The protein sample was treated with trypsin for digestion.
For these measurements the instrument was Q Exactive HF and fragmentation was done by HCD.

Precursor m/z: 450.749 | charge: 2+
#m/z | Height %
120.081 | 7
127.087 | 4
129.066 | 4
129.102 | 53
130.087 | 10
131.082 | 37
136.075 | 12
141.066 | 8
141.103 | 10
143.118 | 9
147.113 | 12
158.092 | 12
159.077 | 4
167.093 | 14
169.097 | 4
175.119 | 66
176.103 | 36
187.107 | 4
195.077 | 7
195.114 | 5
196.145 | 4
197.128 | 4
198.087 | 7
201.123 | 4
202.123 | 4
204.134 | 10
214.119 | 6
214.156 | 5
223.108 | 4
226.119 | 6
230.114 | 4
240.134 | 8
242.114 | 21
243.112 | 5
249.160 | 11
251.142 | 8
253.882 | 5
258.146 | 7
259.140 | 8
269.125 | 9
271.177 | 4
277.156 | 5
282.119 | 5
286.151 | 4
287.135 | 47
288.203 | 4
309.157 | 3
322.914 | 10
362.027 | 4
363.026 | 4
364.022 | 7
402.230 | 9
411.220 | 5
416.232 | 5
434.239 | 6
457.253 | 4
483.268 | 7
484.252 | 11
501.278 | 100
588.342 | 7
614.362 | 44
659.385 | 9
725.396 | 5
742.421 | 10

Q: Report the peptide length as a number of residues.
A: Peptide length = 7 residues.

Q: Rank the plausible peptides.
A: (+57.02)-TQIPTQR
Certainty: 85%
Also possible: none found

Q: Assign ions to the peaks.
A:
175.119 y_1
501.278 y_4
251.142 y_4^2+
614.362 y_5
742.421 y_6
159.077 b_1
287.135 b_2
158.092 y_1-NH3
286.151 y_2-NH3
483.268 y_4-H2O
484.252 y_4-NH3
725.396 y_6-NH3
269.125 b_2-H2O
131.082 a_1
259.140 a_2
230.114 TQ internal

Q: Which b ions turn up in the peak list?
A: b1 and b2.

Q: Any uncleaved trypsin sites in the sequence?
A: Zero.